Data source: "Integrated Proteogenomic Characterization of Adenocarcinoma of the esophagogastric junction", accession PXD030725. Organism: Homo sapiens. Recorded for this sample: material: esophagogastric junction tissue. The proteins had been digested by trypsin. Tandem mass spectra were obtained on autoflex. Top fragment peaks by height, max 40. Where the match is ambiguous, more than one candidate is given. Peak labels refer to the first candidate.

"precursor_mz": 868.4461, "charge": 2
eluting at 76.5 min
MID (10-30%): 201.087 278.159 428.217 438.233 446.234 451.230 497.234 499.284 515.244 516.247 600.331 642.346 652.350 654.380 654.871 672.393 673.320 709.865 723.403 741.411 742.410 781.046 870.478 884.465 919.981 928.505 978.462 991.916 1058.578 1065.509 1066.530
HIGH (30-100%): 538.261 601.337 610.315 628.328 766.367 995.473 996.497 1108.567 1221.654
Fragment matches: 451.230 = y3 +EFR; 538.261 = y4 +S; 766.367 = y6 +DL; 995.473 = y8 +QT; 1108.567 = y9 +L; 1221.654 = y10 +L; 201.087 = b2 +EA; 515.244 = b5 +VSQ; 628.328 = b6 +L; 741.411 = b7 +L; 978.462 = y8-NH3; 709.865 = y12-H2O++; 497.234 = b5-H2O; 610.315 = b6-H2O; 723.403 = b7-H2O; 600.331 = a6
Rank 1: EAVSQLLQTDLSEFR, firm, 99%
Mods: none
Calculated mass: 1734.8788 Da
Explained intensity: 55%
Neutral mass: 1734.878 Da
Specificity: one end was not made by the enzyme
Order not fixed by the main ion series: E1-A2, V3-Q5, Q8-T9, D10-L11, E13-R15